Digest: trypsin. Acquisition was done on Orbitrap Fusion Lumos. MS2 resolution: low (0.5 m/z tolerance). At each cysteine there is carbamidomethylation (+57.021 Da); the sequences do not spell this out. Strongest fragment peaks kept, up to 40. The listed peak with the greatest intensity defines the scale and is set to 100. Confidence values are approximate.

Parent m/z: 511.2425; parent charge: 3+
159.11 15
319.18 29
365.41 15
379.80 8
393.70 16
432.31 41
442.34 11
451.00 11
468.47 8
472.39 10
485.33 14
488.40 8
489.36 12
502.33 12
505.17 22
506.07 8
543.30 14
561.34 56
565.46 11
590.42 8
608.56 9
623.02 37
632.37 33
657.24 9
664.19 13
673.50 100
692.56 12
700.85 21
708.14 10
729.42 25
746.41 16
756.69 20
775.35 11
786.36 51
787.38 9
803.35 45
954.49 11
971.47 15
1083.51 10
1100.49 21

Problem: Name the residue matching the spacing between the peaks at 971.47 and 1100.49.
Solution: Peak-to-peak difference 129.02; matches glutamate (E), residue mass 129.04.

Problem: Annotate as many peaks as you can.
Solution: 319.18 y3+ +SGR, 432.31 y4+ +I, 561.34 y5+ +E, 632.37 y6+ +A, 729.42 y7+ +P, 365.41 y7++, 565.46 y10++ +RDE, 623.02 y11++ +D, 673.50 y12++ +T, 803.35 b6+, 451.00 b7++ +P, 971.47 b8+ +A, 1100.49 b9+ +E, 543.30 y5-H2O+, 657.24 b5-NH3+, 1083.51 b9-NH3+, 159.11 immonium W

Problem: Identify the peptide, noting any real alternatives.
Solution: {"WTDRDEPAEISGR": 0.99}

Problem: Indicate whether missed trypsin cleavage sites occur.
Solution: 1 skipped, after R4.

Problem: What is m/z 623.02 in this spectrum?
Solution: m/z 623.02 = y11++; the last 11 residues (DRDEPAEISGR), charge 2+.